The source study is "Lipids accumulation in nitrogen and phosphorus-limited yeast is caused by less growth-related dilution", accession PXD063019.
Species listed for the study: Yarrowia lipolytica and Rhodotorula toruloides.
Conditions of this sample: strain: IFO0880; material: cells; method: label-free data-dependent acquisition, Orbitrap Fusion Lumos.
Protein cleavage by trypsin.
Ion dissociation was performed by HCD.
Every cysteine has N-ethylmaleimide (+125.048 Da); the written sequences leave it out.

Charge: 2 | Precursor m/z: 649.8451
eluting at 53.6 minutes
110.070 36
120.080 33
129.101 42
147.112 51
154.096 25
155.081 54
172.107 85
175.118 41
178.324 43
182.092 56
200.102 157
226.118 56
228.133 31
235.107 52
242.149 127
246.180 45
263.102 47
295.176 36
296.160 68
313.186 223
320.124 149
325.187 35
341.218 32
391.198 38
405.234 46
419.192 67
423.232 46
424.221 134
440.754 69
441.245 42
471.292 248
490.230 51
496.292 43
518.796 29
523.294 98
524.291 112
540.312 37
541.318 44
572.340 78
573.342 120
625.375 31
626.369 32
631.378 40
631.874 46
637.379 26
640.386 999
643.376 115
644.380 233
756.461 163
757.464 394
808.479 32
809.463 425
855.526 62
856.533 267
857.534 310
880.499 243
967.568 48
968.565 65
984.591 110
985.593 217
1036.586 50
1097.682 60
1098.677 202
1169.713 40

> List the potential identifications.
DFGVAPSTLVHR
Estimated confidence: 99%
Other candidates: n/a

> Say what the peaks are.
175.118 -> y1 +R | 625.375 -> y5 | 809.463 -> y7 +PS | 405.234 -> y7 2+ | 880.499 -> y8 +A | 440.754 -> y8 2+ | 1036.586 -> y10 +GV | 518.796 -> y10 2+ | 263.102 -> b2 +DF | 320.124 -> b3 +G | 419.192 -> b4 +V | 490.230 -> b5 +A | 235.107 -> a2 | 391.198 -> a4 | 110.070 -> imm H | 120.080 -> imm F
Looks chimeric with: QALQVIATPQVK [z=2] - 147.112 -> y1 | 200.102 -> b2 | 246.180 -> y2 | 313.186 -> b3 | 441.245 -> b4 | 471.292 -> y4 | 540.312 -> b5 | 572.340 -> y5 | 643.376 -> y6 | 756.461 -> y7 | 855.526 -> y8